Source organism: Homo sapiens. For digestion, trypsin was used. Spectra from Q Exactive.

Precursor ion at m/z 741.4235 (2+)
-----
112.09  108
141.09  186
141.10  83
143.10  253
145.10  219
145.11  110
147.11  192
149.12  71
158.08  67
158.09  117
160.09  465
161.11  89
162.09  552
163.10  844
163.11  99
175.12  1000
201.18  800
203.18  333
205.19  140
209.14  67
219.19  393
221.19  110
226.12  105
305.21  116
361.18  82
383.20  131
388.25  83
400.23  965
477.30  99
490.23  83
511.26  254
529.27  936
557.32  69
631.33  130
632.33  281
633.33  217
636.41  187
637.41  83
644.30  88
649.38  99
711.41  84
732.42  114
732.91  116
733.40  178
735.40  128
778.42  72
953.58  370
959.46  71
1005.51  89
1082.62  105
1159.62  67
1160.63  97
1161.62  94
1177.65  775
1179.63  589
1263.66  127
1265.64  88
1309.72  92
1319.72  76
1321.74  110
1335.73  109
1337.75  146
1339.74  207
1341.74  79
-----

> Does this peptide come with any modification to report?
Yes. Modification(s): an iTRAQ 8-plex tag on the N-terminus and an iTRAQ 8-plex tag on K2.

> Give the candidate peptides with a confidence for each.
(+304.21)-TK(+304.21)DEPQR, 0.95

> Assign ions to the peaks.
  175.12 y1
  400.23 y3
  529.27 y4
  953.58 b3
  511.26 y4-H2O
  383.20 y3-NH3
  158.09 y1-NH3
  732.91 precursor-NH3^2
  732.42 precursor-H2O^2
  112.09 Imm-R-NH3
  1082.62 b4
  644.30 y5

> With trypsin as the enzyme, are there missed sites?
Yes, 1: after K2.